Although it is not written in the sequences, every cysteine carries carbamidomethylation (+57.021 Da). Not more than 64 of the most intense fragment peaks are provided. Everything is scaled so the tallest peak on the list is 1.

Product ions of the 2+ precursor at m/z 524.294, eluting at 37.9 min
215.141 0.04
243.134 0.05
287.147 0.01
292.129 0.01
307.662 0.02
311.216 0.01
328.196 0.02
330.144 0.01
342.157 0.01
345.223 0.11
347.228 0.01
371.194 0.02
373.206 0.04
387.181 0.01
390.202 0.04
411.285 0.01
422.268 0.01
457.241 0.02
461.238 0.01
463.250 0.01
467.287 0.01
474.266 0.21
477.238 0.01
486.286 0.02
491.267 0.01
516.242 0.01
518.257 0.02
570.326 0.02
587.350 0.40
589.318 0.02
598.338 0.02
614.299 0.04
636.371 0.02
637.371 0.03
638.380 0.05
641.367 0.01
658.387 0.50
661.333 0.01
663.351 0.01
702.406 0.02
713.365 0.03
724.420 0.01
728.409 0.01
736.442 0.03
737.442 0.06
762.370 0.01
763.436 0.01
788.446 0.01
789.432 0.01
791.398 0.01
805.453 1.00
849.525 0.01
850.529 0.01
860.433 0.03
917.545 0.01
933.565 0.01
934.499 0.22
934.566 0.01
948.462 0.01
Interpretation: LEFALEGIR
ID confidence: very strong, 99%
Not ruled out: none close
Molecular formula: C48H78N12O14; Calculated mass: 1046.5760 Da; Explained intensity: 77%; Backbone bonds with an ion: 6 of 8
What each peak is:
215.141 0.04 a2
243.134 0.05 b2
287.147 0.01 unassigned
292.129 0.01 unassigned
307.662 0.02 unassigned
311.216 0.01 unassigned
328.196 0.02 y3-NH3
330.144 0.01 unassigned
342.157 0.01 unassigned
345.223 0.11 y3
347.228 0.01 unassigned
371.194 0.02 int(ALEG)
373.206 0.04 unassigned
387.181 0.01 unassigned
390.202 0.04 b3
411.285 0.01 unassigned
422.268 0.01 unassigned
457.241 0.02 y4-NH3
461.238 0.01 b4
463.250 0.01 unassigned
467.287 0.01 unassigned
474.266 0.21 y4
477.238 0.01 unassigned
486.286 0.02 unassigned
491.267 0.01 unassigned
516.242 0.01 unassigned
518.257 0.02 unassigned
570.326 0.02 y5-NH3
587.350 0.40 y5
589.318 0.02 unassigned
598.338 0.02 unassigned
614.299 0.04 unassigned
636.371 0.02 unassigned
637.371 0.03 unassigned
638.380 0.05 unassigned
641.367 0.01 y6-NH3
658.387 0.50 y6
661.333 0.01 unassigned
663.351 0.01 unassigned
702.406 0.02 unassigned
713.365 0.03 unassigned
724.420 0.01 unassigned
728.409 0.01 unassigned
736.442 0.03 unassigned
737.442 0.06 unassigned
762.370 0.01 unassigned
763.436 0.01 unassigned
788.446 0.01 unassigned
789.432 0.01 unassigned
791.398 0.01 unassigned
805.453 1.00 y7
849.525 0.01 unassigned
850.529 0.01 unassigned
860.433 0.03 unassigned
917.545 0.01 unassigned
933.565 0.01 unassigned
934.499 0.22 y8
934.566 0.01 unassigned
948.462 0.01 unassigned

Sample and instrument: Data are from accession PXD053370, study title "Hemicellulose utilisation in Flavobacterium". The sample was taken from Flavobacterium sp. F52. Conditions of this sample: strain: DSM2064 (UW101); material: whole cells; medium: minimal A medium with xyloglucan. Proteins were subjected to digestion with trypsin. Which instrument? Orbitrap Fusion.